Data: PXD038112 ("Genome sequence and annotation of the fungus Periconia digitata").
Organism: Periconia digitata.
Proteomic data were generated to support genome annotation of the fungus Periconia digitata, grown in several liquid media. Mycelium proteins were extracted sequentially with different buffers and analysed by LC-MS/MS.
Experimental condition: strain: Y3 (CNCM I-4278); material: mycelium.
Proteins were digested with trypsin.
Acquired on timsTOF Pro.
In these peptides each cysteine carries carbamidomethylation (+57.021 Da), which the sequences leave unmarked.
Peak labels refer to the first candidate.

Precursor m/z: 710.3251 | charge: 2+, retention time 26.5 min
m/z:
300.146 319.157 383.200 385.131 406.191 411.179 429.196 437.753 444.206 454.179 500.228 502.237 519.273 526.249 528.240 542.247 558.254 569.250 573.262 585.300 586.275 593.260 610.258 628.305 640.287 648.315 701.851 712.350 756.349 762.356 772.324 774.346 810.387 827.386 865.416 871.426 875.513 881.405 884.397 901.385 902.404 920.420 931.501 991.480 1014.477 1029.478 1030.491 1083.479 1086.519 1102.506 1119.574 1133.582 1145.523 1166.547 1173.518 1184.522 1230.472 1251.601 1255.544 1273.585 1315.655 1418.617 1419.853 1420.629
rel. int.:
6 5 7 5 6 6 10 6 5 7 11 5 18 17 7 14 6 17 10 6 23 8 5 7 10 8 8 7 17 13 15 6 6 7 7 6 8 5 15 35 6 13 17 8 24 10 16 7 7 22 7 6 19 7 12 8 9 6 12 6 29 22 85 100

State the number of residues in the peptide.
Residue count: 14.

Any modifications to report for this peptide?
No.

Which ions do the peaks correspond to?
y3+ +TAQ: 319.157
y4+ +S: 406.191
y5+ +L: 519.273
y6+ +E: 648.315
y7+ +N: 762.356
y9+ +SA: 920.420
b4+: 429.196
b5+ +A: 500.228
b9+: 901.385
b10+ +L: 1014.477
b13+ +STA: 1273.585
y9-H2O+: 902.404
y11-H2O+: 1102.506
b4-H2O+: 411.179
b6-H2O+: 569.250
b7-H2O+: 640.287
b11-H2O+: 1083.479
b12-H2O+: 1184.522
internal NELS: 444.206

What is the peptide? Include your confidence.
ADLEASANELSTAQ
Confidence: 99%